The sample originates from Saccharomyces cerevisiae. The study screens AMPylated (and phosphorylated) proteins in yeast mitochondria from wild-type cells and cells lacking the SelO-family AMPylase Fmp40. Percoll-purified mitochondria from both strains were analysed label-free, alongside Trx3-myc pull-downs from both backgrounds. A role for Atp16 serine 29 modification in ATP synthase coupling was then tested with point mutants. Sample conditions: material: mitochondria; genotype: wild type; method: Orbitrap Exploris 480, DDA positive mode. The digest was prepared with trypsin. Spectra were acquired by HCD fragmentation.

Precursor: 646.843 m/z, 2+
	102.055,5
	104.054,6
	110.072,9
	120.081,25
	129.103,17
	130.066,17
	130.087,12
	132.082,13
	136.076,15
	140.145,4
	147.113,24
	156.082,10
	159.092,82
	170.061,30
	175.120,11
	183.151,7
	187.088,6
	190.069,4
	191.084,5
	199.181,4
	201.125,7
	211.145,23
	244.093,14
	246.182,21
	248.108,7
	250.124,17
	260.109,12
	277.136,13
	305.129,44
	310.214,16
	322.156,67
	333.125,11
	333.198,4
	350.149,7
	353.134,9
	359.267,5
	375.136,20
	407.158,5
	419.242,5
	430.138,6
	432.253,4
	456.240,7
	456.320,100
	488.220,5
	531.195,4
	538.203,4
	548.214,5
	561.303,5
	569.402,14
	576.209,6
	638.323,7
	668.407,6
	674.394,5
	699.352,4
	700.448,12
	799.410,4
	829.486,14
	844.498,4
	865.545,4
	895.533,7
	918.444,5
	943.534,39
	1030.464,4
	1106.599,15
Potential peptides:
  WYNEMLPLVK (0.99)
Modifications: none
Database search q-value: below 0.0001
Protein match: DNA-directed RNA polymerase, mitochondrial (RPO41, P13433)
Location: 457-466
Species: Saccharomyces cerevisiae
Order not fixed by the main ion series: none
Assigned peaks: 102.06: imm(E); 104.05: imm(M); 129.10: y1-H2O; 130.09: y1-NH3; 136.08: imm(Y); 147.11: y1; 159.09: imm(W); 183.15: LP-CO internal; 211.15: LP internal; 244.09: NE internal; 246.18: y2; 310.21: PLV internal; 322.16: a2; 350.15: b2; 359.27: y3; 375.14: NEM internal; 407.16: YNE internal; 456.32: y4; 488.22: NEML internal; 538.20: YNEM internal; 569.40: y5; 576.21: b4-NH3; 638.32: precursor-NH3^2+; 700.45: y6; 829.49: y7; 943.53: y8; 1030.46: b8-NH3; 1106.60: y9